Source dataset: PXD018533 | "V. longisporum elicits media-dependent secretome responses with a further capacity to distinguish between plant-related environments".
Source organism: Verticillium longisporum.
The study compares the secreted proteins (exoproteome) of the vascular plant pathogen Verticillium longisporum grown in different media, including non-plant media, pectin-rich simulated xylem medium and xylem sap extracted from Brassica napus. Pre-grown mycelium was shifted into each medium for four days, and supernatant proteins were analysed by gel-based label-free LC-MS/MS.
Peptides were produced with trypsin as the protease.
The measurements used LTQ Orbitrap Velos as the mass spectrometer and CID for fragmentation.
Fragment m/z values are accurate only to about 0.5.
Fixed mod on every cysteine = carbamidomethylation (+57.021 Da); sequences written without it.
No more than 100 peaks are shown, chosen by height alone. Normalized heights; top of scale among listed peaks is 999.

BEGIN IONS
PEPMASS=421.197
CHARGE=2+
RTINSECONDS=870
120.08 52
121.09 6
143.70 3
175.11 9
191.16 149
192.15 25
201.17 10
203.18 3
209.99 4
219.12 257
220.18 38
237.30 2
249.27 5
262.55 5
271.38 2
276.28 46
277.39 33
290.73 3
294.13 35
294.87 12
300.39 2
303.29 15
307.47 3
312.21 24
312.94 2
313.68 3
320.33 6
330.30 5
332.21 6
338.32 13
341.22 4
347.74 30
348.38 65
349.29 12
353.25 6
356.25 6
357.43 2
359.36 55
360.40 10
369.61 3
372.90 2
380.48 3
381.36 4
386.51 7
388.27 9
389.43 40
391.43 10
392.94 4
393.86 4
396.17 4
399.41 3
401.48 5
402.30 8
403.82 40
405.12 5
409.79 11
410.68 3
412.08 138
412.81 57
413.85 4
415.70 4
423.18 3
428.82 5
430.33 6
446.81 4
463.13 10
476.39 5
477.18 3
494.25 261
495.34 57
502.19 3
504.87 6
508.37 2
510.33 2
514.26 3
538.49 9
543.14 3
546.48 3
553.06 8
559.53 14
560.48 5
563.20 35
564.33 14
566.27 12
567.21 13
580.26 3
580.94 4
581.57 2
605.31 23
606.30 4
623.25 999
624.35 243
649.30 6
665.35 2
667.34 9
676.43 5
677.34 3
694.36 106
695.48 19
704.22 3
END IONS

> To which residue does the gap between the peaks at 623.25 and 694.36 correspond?
Measured gap 71.11 versus residue mass 71.04: a match to alanine (A).

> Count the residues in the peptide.
Its length is 7 residues.

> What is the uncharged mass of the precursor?
With 1.00728 as the proton mass, (m/z − 1.00728) × 2 = 840.379 Da.

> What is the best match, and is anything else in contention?
FAEAM[+15.9949]TR
Estimated probability: 0.98

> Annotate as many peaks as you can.
191.16 (a2) | 219.12 (b2) | 276.28 (y2) | 312.21 (y5²⁺) | 347.74 (y6²⁺) | 412.08 (p-H2O²⁺) | 494.25 (y4) | 495.34 (y4 iso1) | 605.31 (y5-H2O) | 606.30 (y5-H2O iso1) | 623.25 (y5) | 624.35 (y5 iso1) | 694.36 (y6) | 695.48 (y6 iso1)

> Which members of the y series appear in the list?
y2, y4, y5 and y6.